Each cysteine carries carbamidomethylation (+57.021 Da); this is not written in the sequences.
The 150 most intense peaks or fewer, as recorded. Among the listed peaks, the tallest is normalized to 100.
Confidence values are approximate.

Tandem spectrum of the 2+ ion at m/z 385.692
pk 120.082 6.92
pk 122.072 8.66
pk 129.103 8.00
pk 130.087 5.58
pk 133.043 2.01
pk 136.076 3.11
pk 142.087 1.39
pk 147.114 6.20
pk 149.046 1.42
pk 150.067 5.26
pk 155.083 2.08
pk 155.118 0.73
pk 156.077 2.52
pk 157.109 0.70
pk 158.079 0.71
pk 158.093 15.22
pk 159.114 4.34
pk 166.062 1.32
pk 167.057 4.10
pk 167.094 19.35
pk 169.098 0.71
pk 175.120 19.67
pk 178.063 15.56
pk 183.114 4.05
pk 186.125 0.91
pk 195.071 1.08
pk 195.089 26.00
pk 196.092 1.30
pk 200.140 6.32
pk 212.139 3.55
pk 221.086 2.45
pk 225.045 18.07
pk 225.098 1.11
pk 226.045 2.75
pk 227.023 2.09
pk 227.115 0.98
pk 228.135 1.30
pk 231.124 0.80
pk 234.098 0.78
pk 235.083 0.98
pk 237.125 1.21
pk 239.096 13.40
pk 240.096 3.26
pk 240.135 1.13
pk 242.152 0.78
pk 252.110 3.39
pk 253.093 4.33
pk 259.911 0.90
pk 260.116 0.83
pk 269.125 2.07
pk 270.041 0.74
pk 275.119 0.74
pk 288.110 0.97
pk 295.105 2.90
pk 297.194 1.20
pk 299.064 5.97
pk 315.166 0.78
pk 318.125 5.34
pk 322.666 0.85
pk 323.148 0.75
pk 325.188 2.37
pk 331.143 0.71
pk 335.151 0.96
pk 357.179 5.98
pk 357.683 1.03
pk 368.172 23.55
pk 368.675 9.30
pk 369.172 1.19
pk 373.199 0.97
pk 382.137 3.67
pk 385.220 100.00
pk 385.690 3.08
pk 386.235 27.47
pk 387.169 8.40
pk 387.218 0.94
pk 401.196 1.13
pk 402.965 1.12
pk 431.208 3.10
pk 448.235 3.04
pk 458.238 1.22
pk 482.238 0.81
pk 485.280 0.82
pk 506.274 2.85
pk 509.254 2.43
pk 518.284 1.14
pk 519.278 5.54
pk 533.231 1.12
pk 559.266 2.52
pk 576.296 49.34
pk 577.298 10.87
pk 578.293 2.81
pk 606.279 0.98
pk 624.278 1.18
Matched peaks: 175.120 (y1 +R), 335.151 (y2 +C), 448.235 (y3 +L), 519.278 (y4 +A), 576.296 (y5 +G), 357.179 (y6++ +H), 195.089 (b2 +GH), 252.110 (b3 +G), 323.148 (b4 +A), 157.109 (y1-H2O), 158.093 (y1-NH3), 318.125 (y2-NH3), 431.208 (y3-NH3), 559.266 (y5-NH3), 234.098 (b3-H2O), 167.094 (a2), 385.690 (prec++), 242.152 (GAL internal), 133.043 (immonium C(cam)), 196.092 (b2 M+1), 357.683 (y6++ M+1), 577.298 (y5 M+1)
Top hit: GHGALCR, 99%
Mods: only the fixed ones | Chemical formula: C30H51N13O9S | Backbone bonds with an ion: 6 of 6 | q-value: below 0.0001 | Precursor neutral mass: 769.369 Da

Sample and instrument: Taxon: Arabidopsis thaliana. Experimental condition: strain: Col-0; genotype: wild type; material: seedlings (cotyledons); treatment: lincomycin; time: 6 days after sowing; extract: soluble protein fraction. Protein cleavage by trypsin. Note that the instrument was Q Exactive.